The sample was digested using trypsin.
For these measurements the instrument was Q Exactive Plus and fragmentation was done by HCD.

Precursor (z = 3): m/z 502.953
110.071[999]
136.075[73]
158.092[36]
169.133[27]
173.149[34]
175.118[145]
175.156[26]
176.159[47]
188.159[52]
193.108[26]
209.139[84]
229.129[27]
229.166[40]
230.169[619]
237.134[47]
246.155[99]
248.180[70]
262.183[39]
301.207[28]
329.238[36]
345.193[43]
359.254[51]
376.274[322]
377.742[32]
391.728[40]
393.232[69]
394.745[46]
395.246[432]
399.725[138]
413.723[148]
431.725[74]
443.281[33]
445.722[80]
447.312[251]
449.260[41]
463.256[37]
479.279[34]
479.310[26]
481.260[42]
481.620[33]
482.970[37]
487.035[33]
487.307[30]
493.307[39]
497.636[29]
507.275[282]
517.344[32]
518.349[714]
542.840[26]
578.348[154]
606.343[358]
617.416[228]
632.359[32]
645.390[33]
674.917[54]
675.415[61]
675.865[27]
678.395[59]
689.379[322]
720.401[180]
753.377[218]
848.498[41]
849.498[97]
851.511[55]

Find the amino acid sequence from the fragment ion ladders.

The 3+ precursor ion, m/z 502.953, has neutral mass 1505.837 Da.

y ions in order from the C-terminus, measured from water plus a proton (19.018):
y1 376.274: +357.256 = K(+229.16)
y2 447.312: +71.038 = A
y3 518.349: +71.037 = A
y4 617.416: +99.067 = V
Remaining mass between the last y ion and MH+: 889.43 = residues not identified by this step

From a start of one proton (1.007), the b ions read from the N-terminal end:
b1 393.232: +392.225 = Y with the terminal +229.16
b2 507.275: +114.043 = N
b3 606.343: +99.068 = V
b4 753.377: +147.034 = M(+15.99)

Between the cleavages of b 753.377 and y 617.416, by the precursor mass: 137.06 = H

The matched peptide reads [TMT6plex]-YNVM[Oxidation]HVAAK[TMT6plex] and has a calculated mass of 1505.843 Da.

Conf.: very strong
Peak labels:
* 110.071 = imm(H)
* 518.349 = y3
* 230.169 = tag ion
* 606.343 = b3
* 689.379 = b4-CH4SO
* 376.274 = y1
* 507.275 = b2
* 447.312 = y2
* 617.416 = y4
* 753.377 = b4
* 578.348 = a3
* 209.139 = internal HV-CO
* 445.722 = b5++
* 136.075 = imm(Y)
* 393.232 = b1
* 237.134 = internal HV
* 479.279 = a2
* 481.620 = p-CH4SO+++
* 377.742 = y5++